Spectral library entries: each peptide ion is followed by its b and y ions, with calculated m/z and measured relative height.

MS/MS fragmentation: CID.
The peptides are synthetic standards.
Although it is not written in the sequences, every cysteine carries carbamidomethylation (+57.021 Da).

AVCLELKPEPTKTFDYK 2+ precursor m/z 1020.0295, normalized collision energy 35
(310.176 : 0.05) y2
(331.143 : 0.04) b3
(425.203 : 0.03) y3
(444.228 : 0.03) b4
(456.255 : 0.01) b8(2+)
(500.261 : 0.01) y8(2+)
(564.782 : 0.01) y9(2+)
(569.302 : 0.01) b10(2+)
(572.271 : 0.03) y4
(573.270 : 0.13) b5
(613.309 : 0.01) y10(2+)
(673.319 : 0.07) y5
(677.356 : 0.01) y11(2+)
(686.354 : 0.17) b6
(734.397 : 0.03) b13(2+)
(798.419 : 0.02) y13(2+)
(801.414 : 0.04) y6
(807.932 : 0.01) b14(2+)
(814.449 : 0.03) b7
(854.961 : 0.03) y14(2+)
(865.445 : 0.47) b15(2+)
(902.462 : 0.01) y7
(911.502 : 0.02) b8
(934.977 : 0.11) y15(2+)
(946.977 : 0.08) b16(2+)
(984.511 : 0.03) y16(2+)
(999.515 : 0.18) y8
(1040.544 : 0.10) b9
(1128.557 : 0.01) y9
(1137.597 : 0.01) b10
(1225.610 : 1.00) y10
(1238.645 : 0.03) b11
(1353.705 : 0.19) y11
(1366.740 : 0.07) b12
(1466.789 : 0.11) y12
(1467.788 : 0.11) b13
(1595.832 : 0.04) y13
(1614.856 : 0.05) b14
(1708.916 : 0.01) y14
(1729.883 : 0.21) b15
(1868.946 : 0.01) y15
(1892.946 : 0.01) b16

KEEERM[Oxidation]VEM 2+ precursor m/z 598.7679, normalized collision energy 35
(258.145 : 0.04) b2
(279.101 : 0.03) y2
(341.157 : 0.01) y5(2+)
(378.169 : 0.02) y3
(387.187 : 0.06) b3
(410.187 : 0.04) b6(2+)
(459.721 : 0.15) b7(2+)
(470.199 : 0.03) y7(2+)
(516.230 : 0.25) b4
(524.242 : 1.00) b8(2+)
(672.331 : 0.04) b5
(681.306 : 0.11) y5
(810.348 : 0.16) y6
(819.367 : 0.02) b6
(918.435 : 0.11) b7
(939.391 : 0.25) y7
(1047.478 : 0.03) b8
(1068.434 : 0.33) y8

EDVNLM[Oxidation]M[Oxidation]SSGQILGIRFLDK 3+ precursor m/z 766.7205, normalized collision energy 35
(245.077 : 0.02) b2
(262.140 : 0.01) y2
(339.700 : 0.03) y5(2+)
(344.145 : 0.03) b3
(375.224 : 0.01) y3
(396.242 : 0.01) y6(2+)
(424.753 : 0.06) y7(2+)
(458.188 : 0.02) b4
(481.295 : 0.05) y8(2+)
(522.292 : 0.02) y4
(537.837 : 0.04) y9(2+)
(571.272 : 0.04) b5
(601.866 : 0.03) y10(2+)
(630.377 : 0.09) y11(2+)
(673.893 : 0.09) y12(2+)
(678.393 : 0.06) y5
(717.409 : 0.28) y13(2+)
(718.308 : 0.09) b6
(790.927 : 0.52) y14(2+)
(791.477 : 0.52) y6
(848.499 : 0.05) y7
(864.445 : 1.00) y15(2+)
(865.343 : 0.16) b7
(888.935 : 0.09) b16(2+)
(920.987 : 0.44) y16(2+)
(952.375 : 0.03) b8
(961.583 : 0.05) y8
(962.469 : 0.04) b17(2+)
(978.008 : 0.76) y17(2+)
(1019.011 : 0.05) b18(2+)
(1027.542 : 0.14) y18(2+)
(1039.407 : 0.02) b9
(1074.667 : 0.01) y9
(1076.524 : 0.03) b19(2+)
(1202.726 : 0.01) y10
(1224.487 : 0.01) b11
(1259.747 : 0.01) y11
(1337.571 : 0.01) b12
(1346.779 : 0.01) y12
(1433.811 : 0.01) y13
(1450.655 : 0.01) b13
(1776.862 : 0.01) b16

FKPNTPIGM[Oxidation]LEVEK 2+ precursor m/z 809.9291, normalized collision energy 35
(276.155 : 0.20) y2
(276.171 : 0.20) b2
(373.223 : 0.01) b3
(375.224 : 0.08) y3
(399.729 : 0.01) b7(2+)
(411.207 : 0.01) y7(2+)
(428.240 : 0.01) b8(2+)
(467.749 : 0.01) y8(2+)
(487.266 : 0.02) b4
(504.266 : 0.04) y4
(516.276 : 0.05) y9(2+)
(558.299 : 0.15) b10(2+)
(566.800 : 0.05) y10(2+)
(588.314 : 0.07) b5
(617.350 : 0.05) y5
(622.821 : 0.02) b11(2+)
(623.821 : 0.01) y11(2+)
(672.347 : 1.00) y12(2+)
(672.355 : 1.00) b12(2+)
(685.367 : 0.01) b6
(736.395 : 0.11) y13(2+)
(736.876 : 0.11) b13(2+)
(764.386 : 0.03) y6
(798.451 : 0.03) b7
(821.407 : 0.13) y7
(855.472 : 0.01) b8
(934.491 : 0.04) y8
(1002.508 : 0.02) b9
(1031.544 : 0.72) y9
(1115.592 : 0.03) b10
(1132.592 : 0.17) y10
(1244.634 : 0.06) b11
(1246.635 : 0.07) y11
(1343.688 : 0.99) y12
(1343.703 : 0.99) b12
(1471.782 : 0.01) y13
(1472.745 : 0.05) b13

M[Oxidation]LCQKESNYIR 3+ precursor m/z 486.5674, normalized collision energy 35
(144.605 : 0.01) y2(2+)
(175.119 : 0.06) y1
(226.137 : 0.02) y3(2+)
(261.127 : 0.13) b2
(283.158 : 0.02) y4(2+)
(288.203 : 0.17) y2
(326.674 : 0.04) y5(2+)
(339.159 : 0.04) b5(2+)
(391.196 : 0.01) y6(2+)
(403.680 : 0.19) b6(2+)
(421.157 : 0.11) b3
(447.196 : 0.19) b7(2+)
(451.266 : 0.26) y3
(455.243 : 0.17) y7(2+)
(504.218 : 0.05) b8(2+)
(519.272 : 0.17) y8(2+)
(549.216 : 0.07) b4
(565.309 : 0.20) y4
(599.288 : 1.00) y9(2+)
(642.292 : 0.04) b10(2+)
(652.341 : 0.26) y5
(655.830 : 0.25) y10(2+)
(677.311 : 0.03) b5
(781.384 : 0.06) y6
(806.354 : 0.04) b6
(893.386 : 0.02) b7
(909.479 : 0.01) y7
(1007.428 : 0.01) b8
(1037.537 : 0.01) y8
(1170.492 : 0.01) b9

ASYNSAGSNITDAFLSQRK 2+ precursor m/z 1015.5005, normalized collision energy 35
(303.214 : 0.01) y2
(322.140 : 0.01) b3
(431.272 : 0.04) y3
(436.183 : 0.02) b4
(518.305 : 0.23) y4
(523.215 : 0.03) b5
(533.288 : 0.01) y9(2+)
(594.252 : 0.02) b6
(631.389 : 0.20) y5
(651.273 : 0.04) b7
(690.367 : 0.02) y12(2+)
(718.878 : 0.03) y13(2+)
(738.305 : 0.03) b8
(754.397 : 0.08) y14(2+)
(778.457 : 0.19) y6
(849.494 : 1.00) y7
(852.348 : 0.05) b9
(854.934 : 0.18) y16(2+)
(942.448 : 0.03) b18(2+)
(964.521 : 0.19) y8
(965.432 : 0.25) b10
(979.982 : 0.04) y18(2+)
(1065.569 : 0.36) y9
(1066.480 : 0.32) b11
(1178.653 : 0.11) y10
(1181.507 : 0.20) b12
(1252.544 : 0.04) b13
(1292.696 : 0.14) y11
(1379.728 : 0.11) y12
(1399.612 : 0.03) b14
(1436.749 : 0.29) y13
(1507.786 : 0.10) y14
(1512.697 : 0.03) b15
(1594.818 : 0.04) y15
(1599.729 : 0.01) b16
(1708.861 : 0.01) y16
(1727.787 : 0.01) b17
(1883.888 : 0.01) b18

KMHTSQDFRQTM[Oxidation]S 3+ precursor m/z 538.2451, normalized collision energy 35
(199.104 : 0.01) b3(2+)
(253.085 : 0.04) y2
(260.143 : 0.02) b2
(293.144 : 0.02) b5(2+)
(319.650 : 0.01) y5(2+)
(354.133 : 0.02) y3
(357.174 : 0.06) b6(2+)
(393.184 : 0.01) y6(2+)
(397.202 : 0.04) b3
(414.687 : 0.10) b7(2+)
(450.698 : 0.05) y7(2+)
(482.192 : 0.10) y4
(488.221 : 0.14) b8(2+)
(498.249 : 0.40) b4
(558.243 : 0.02) y9(2+)
(566.272 : 0.07) b9(2+)
(585.281 : 0.04) b5
(608.767 : 0.04) y10(2+)
(630.301 : 0.12) b10(2+)
(638.293 : 0.10) y5
(677.296 : 0.06) y11(2+)
(680.825 : 0.25) b11(2+)
(713.340 : 0.05) b6
(742.816 : 0.08) y12(2+)
(754.343 : 1.00) b12(2+)
(785.361 : 0.04) y6
(828.367 : 0.06) b7
(900.388 : 0.03) y7
(975.435 : 0.01) b8
(1028.447 : 0.01) y8
(1115.479 : 0.01) y9
(1216.526 : 0.01) y10
(1360.643 : 0.01) b11

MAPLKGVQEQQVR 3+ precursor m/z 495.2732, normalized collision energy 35
(175.119 : 0.04) y1
(203.085 : 0.08) b2
(265.656 : 0.01) y4(2+)
(274.187 : 0.01) y2
(300.138 : 0.01) b3
(330.177 : 0.01) y5(2+)
(349.207 : 0.01) b7(2+)
(394.206 : 0.01) y6(2+)
(402.246 : 0.01) y3
(413.222 : 0.01) b4
(413.236 : 0.01) b8(2+)
(472.251 : 0.01) y8(2+)
(477.758 : 0.01) b9(2+)
(530.305 : 0.01) y4
(536.299 : 0.01) y9(2+)
(541.317 : 0.01) b5
(541.787 : 0.01) b10(2+)
(592.841 : 0.01) y10(2+)
(598.338 : 0.01) b6
(605.816 : 0.01) b11(2+)
(641.367 : 1.00) y11(2+)
(655.350 : 0.01) b12(2+)
(659.347 : 0.01) y5
(676.886 : 0.13) y12(2+)
(697.407 : 0.01) b7
(787.406 : 0.01) y6
(825.465 : 0.01) b8
(943.496 : 0.01) y8
(954.508 : 0.01) b9
(1210.625 : 0.01) b11

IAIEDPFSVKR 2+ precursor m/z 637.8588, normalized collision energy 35
(185.128 : 0.02) b2
(298.213 : 0.04) b3
(303.214 : 0.02) y2
(318.695 : 0.01) y5(2+)
(367.221 : 0.09) y6(2+)
(402.282 : 0.02) y3
(424.735 : 0.07) y7(2+)
(427.255 : 0.04) b4
(489.256 : 0.09) y8(2+)
(489.314 : 0.09) y4
(542.282 : 0.25) b5
(545.798 : 0.60) y9(2+)
(581.317 : 0.29) y10(2+)
(733.436 : 1.00) y6
(786.403 : 0.01) b7
(848.462 : 0.29) y7
(873.435 : 0.01) b8
(972.504 : 0.02) b9
(977.505 : 0.25) y8
(1090.589 : 0.11) y9
(1100.599 : 0.01) b10
(1161.626 : 0.01) y10

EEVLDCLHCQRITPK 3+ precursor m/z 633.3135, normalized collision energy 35
(244.166 : 0.04) y2
(259.092 : 0.05) b2
(307.703 : 0.01) y5(2+)
(345.213 : 0.02) y3
(358.161 : 0.03) b3
(371.732 : 0.03) y6(2+)
(451.747 : 0.19) y7(2+)
(458.297 : 0.01) y4
(471.245 : 0.01) b4
(520.277 : 0.22) y8(2+)
(576.819 : 0.10) y9(2+)
(578.742 : 0.01) b9(2+)
(586.272 : 0.01) b5
(614.398 : 0.01) y5
(656.834 : 0.55) y10(2+)
(714.348 : 1.00) y11(2+)
(720.822 : 0.01) b11(2+)
(742.457 : 0.01) y6
(746.303 : 0.01) b6
(770.890 : 0.74) y12(2+)
(777.364 : 0.01) b12(2+)
(820.424 : 0.53) y13(2+)
(827.887 : 0.03) b13(2+)
(859.387 : 0.01) b7
(876.414 : 0.10) b14(2+)
(902.488 : 0.01) y7
(996.445 : 0.01) b8
(1039.547 : 0.01) y8
(1156.476 : 0.01) b9